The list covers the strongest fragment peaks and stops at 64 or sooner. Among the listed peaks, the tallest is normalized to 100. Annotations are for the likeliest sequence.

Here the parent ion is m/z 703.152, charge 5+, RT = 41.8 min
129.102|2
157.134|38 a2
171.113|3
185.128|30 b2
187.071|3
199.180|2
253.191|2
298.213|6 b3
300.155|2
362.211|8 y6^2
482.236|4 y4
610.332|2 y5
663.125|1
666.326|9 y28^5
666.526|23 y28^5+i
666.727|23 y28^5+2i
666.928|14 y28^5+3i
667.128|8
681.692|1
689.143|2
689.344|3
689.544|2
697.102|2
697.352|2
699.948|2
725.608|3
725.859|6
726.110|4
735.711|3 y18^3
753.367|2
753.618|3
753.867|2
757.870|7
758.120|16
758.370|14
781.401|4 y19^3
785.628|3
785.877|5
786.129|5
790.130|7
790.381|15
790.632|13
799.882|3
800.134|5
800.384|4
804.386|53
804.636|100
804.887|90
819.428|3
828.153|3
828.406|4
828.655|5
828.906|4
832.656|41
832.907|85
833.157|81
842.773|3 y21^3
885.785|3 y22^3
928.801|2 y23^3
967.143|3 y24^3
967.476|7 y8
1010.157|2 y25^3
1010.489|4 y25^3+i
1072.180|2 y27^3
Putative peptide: ALLGEEDEEALHYLTRVEVTEFEDIKSGYR
Chance of being right: 90%
PTMs: none | Chemical formula: C155H239N39O54 | Monoisotopic mass: 3510.7155 Da | Intensity explained: 23% | Protein's organism: Homo sapiens

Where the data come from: Sample from Homo sapiens. Sample details: clinical group: histologically normal; time: fetal; material: ovary; extract: basic reversed-phase peptide fractionation; method: basic reversed-phase fractionation, LTQ Orbitrap Velos; fraction: 12. The method of fragmentation was HCD.